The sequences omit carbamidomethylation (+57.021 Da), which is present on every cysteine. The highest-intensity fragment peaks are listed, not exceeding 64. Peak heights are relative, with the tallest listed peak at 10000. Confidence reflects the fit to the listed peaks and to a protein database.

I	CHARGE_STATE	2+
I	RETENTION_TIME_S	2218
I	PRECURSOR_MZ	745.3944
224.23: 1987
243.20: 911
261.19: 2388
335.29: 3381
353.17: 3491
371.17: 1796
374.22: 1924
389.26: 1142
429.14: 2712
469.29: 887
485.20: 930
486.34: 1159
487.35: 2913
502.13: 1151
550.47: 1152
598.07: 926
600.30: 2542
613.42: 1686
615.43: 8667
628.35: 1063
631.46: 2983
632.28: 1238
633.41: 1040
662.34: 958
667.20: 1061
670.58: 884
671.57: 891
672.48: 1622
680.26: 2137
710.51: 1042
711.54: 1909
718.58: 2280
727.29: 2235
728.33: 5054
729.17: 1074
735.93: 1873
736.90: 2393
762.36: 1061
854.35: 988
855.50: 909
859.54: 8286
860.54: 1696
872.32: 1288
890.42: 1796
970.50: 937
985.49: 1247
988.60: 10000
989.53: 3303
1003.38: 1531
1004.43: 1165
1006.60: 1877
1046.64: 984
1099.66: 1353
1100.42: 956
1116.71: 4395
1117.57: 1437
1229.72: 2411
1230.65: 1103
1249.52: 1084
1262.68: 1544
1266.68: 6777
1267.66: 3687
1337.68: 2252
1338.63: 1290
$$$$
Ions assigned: 224.23 = y2, 353.17 = y3, 487.35 = y4, 600.30 = y5, 728.33 = y6, 859.54 = y7, 988.60 = y8, 1116.71 = y9, 1229.72 = y10, 615.43 = y10^2, 261.19 = b2, 374.22 = b3, 502.13 = b4, 762.36 = b6, 890.42 = b7, 1003.38 = b8, 1266.68 = b10, 1337.68 = b11, 710.51 = y6-H2O, 1099.66 = y9-NH3, 243.20 = b2-H2O, 485.20 = b4-NH3, 872.32 = b7-H2O, 985.49 = b8-H2O, 729.17 = y6 M+1, 860.54 = y7 M+1, 989.53 = y8 M+1, 1004.43 = b8 M+1, 1117.57 = y9 M+1, 1230.65 = y10 M+1, 1267.66 = b10 M+1, 1338.63 = b11 M+1
Shortlist:
  MELQEMQLK[Label:13C(6)]EAK[Label:13C(6)] (confidence 99%)
Modifications: a heavy SILAC label on K9 and a heavy SILAC label on K12; Mass error: +1.6 ppm; Cleavages seen: 10 of 11

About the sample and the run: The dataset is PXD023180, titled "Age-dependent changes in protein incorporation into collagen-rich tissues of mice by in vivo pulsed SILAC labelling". Sample organism: Mus musculus. Peptides were produced with trypsin as the protease. Precursors were fragmented using CID. MS2 resolution: low (0.5 m/z tolerance).